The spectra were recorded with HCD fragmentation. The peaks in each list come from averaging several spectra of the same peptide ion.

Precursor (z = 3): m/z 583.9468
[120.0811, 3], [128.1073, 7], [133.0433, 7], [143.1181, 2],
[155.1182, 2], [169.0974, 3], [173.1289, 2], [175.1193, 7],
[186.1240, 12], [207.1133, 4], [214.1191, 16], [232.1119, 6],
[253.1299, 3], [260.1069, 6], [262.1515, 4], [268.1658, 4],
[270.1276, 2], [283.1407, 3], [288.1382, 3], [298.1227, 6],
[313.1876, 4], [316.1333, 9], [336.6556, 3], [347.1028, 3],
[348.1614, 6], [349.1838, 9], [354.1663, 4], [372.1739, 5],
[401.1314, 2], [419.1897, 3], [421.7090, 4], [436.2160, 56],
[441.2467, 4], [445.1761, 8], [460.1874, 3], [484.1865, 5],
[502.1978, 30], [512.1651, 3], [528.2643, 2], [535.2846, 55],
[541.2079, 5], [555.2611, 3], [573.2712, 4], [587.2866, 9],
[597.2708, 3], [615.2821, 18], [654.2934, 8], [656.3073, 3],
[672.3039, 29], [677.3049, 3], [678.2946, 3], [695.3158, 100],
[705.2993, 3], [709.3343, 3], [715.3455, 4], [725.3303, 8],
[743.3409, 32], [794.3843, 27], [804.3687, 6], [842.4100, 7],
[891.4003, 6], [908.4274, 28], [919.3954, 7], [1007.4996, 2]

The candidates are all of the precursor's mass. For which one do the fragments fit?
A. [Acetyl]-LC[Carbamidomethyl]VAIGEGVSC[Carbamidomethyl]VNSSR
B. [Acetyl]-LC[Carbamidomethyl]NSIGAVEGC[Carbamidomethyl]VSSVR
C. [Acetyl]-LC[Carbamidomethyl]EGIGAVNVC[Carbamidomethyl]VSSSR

Answer: C

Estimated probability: 0.99
Marked peaks: 695.3158 y6 | 436.2160 y4 | 535.2846 y5 | 743.3409 b7 | 502.1978 b4 | 672.3039 b6 | 908.4274 y8 | 794.3843 y7 | 615.2821 b5 | 214.1191 internal VN | 186.1240 internal VN-CO | 316.1333 b2 | 587.2866 a5 | 349.1838 y3 | 725.3303 b7-H2O | 654.2934 b6-H2O | 445.1761 b3 | 128.1073 a1 | 842.4100 b8 | 133.0433 immonium C(cam) | 175.1193 y1 | 232.1119 internal VC[Carbamidomethyl]-CO | 891.4003 y8-NH3 | 260.1069 internal VC[Carbamidomethyl] | 298.1227 b2-H2O | 348.1614 y6^2 | 484.1865 b4-H2O | 715.3455 a7 | 313.1876 internal VNV | 262.1515 y2 | 678.2946 y6-NH3 | 347.1028 internal C[Carbamidomethyl]EG | 288.1382 a2 | 677.3049 y6-H2O | 597.2708 b5-H2O | 460.1874 internal C[Carbamidomethyl]EGI | 419.1897 y4-NH3 | 1007.4996 y9